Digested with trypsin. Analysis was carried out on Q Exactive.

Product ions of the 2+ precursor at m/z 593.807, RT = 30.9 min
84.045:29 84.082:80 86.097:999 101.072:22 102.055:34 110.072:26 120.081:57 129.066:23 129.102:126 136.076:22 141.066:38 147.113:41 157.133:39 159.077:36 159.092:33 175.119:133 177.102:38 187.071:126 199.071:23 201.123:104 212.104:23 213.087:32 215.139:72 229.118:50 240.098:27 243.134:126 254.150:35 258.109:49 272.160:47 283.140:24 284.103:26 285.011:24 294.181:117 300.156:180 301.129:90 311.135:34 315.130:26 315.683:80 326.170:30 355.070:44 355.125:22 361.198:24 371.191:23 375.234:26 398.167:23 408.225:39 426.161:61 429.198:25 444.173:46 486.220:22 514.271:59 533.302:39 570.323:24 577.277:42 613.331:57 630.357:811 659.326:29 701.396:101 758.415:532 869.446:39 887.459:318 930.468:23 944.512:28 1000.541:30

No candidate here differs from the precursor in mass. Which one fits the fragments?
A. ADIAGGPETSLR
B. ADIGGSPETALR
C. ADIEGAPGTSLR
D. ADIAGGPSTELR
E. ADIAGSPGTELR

Chosen: C (ADIEGAPGTSLR).

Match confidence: secure, 99%
Peak labels: {"84.045": "immonium E-H2O", "86.097": "immonium L/I", "101.072": "internal GA-CO", "102.055": "immonium E", "129.066": "internal GA", "159.077": "a_2", "175.119": "y_1", "187.071": "b_2", "201.123": "internal SL", "215.139": "internal IE-CO", "229.118": "internal DI", "240.098": "internal EGA-H2O", "243.134": "internal IE", "258.109": "internal EGA", "272.160": "a_3", "283.140": "internal GAPG", "300.156": "b_3", "315.683": "y_6++", "371.191": "internal IEGA", "375.234": "y_3", "429.198": "b_4", "486.220": "b_5", "533.302": "y_5", "613.331": "y_6-NH3", "630.357": "y_6", "701.396": "y_7", "758.415": "y_8", "869.446": "y_9-H2O", "887.459": "y_9", "1000.541": "y_10"}